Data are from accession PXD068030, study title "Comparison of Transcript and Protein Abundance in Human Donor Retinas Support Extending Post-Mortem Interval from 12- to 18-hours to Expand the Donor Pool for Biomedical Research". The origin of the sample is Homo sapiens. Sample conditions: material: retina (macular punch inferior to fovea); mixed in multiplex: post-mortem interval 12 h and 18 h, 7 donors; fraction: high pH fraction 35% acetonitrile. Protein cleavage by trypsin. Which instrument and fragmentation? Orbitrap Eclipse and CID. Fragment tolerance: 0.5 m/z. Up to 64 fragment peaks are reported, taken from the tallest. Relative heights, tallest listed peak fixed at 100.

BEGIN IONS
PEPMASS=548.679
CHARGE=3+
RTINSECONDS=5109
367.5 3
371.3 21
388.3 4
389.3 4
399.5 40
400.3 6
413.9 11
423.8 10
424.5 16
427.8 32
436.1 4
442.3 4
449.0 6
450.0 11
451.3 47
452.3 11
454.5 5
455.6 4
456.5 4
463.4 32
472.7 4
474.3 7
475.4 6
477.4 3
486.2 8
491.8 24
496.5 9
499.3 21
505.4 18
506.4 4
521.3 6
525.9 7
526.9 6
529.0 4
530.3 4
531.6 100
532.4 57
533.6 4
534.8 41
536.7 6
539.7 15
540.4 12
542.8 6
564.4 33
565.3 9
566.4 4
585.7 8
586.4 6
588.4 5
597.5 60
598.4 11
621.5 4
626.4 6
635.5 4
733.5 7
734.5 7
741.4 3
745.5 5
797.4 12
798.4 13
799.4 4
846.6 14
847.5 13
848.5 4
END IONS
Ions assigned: 451.3 = y1 +K(+304.21), 564.4 = y2 +L, 635.5 = y3 +A, 745.5 = b4, 597.5 = b8 2+, 496.5 = b6-H2O 2+, 505.4 = b6 2+ or a2, 452.3 = y1 M+1, 565.3 = y2 M+1
Interpretation: (+304.21)-LDLVYTALK(+304.21) (prob. 70%); or (+304.21)-LDLVTYALK(+304.21) (prob. 5%); or other (prob. 25%)
Measured neutral mass: 1643.015 Da